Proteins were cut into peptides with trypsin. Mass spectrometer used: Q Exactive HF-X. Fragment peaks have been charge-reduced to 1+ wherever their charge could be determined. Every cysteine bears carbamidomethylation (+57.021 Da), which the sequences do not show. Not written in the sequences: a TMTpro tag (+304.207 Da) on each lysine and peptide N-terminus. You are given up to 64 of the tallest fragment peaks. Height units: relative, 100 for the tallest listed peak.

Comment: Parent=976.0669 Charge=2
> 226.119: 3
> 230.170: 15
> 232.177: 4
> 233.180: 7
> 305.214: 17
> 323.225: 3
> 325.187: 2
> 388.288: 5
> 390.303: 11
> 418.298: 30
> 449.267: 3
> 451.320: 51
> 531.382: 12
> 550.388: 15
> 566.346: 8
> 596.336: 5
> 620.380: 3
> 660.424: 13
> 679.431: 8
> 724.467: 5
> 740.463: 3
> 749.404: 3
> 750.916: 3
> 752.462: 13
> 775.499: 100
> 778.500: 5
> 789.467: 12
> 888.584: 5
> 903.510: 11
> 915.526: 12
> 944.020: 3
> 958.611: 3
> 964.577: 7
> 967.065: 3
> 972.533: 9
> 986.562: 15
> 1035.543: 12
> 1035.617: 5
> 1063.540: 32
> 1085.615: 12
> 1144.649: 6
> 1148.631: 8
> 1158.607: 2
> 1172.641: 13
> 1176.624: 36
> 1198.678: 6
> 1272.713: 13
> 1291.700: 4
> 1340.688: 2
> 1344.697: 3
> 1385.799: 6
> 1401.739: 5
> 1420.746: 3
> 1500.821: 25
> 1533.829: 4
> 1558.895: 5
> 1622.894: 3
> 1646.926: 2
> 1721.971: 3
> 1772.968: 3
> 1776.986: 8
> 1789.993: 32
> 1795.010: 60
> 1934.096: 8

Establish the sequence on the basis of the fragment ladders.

Precursor m/z 976.0669 at 2+ works out to 1950.119 Da neutral mass.

Here is the y series, read from the C-terminus and starting from water plus a proton (19.018):
y1 451.320: +432.302 = K(+304.21)
y2 550.388: +99.068 = V
y4 775.499: +225.111 = maybe P + Q; order not shown
y5 888.584: +113.085 = L/I
y 1291.700: +403.116 = a gap, left open
y 1420.746: +129.046 = E
y 1533.829: +113.083 = L/I
Final y -> MH+: 417.30 = L/I with the terminal +304.21

b series, read from the N-terminus, starting from a proton (1.007):
b1 418.298: +417.291 = L/I with the terminal +304.21
b2 531.382: +113.084 = L/I
b3 660.424: +129.042 = E
b4 789.467: +129.043 = E
b5 903.510: +114.043 = N
b6 1063.540: +160.030 = C(+57.02)
b7 1176.624: +113.084 = L/I
b9 1401.739: +225.115 = maybe P + Q; order not shown
Taking water and the last b ion from MH+ leaves 531.38 = maybe K(+304.21) + V; order not shown

Reading, N- to C-terminus: LLEENCL{225.115}VK (unresolved stretches are given as masses). L stands for leucine or isoleucine, which have the same mass.

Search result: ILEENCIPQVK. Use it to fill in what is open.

225.115 = PQ (calculated 225.111)
Peptide mass: 1950.111 Da (calculated).

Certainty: 99%
Assignments: 775.50 y4 | 451.32 y1 | 1176.62 b7 | 1063.54 b6 | 418.30 b1 | 305.21 tag ion | 550.39 y2 | 660.42 b3 | 1035.54 a6 | 789.47 b4 | 531.38 b2 | 903.51 b5 | 390.30 a1 | 1148.63 a7 | 1401.74 b9 | 888.58 y5 | 1533.83 y10 | 1291.70 y8 | 967.07 p-H2O^2 | 226.12 int PQ | 1420.75 y9 | 325.19 int PQV | 1158.61 b7-H2O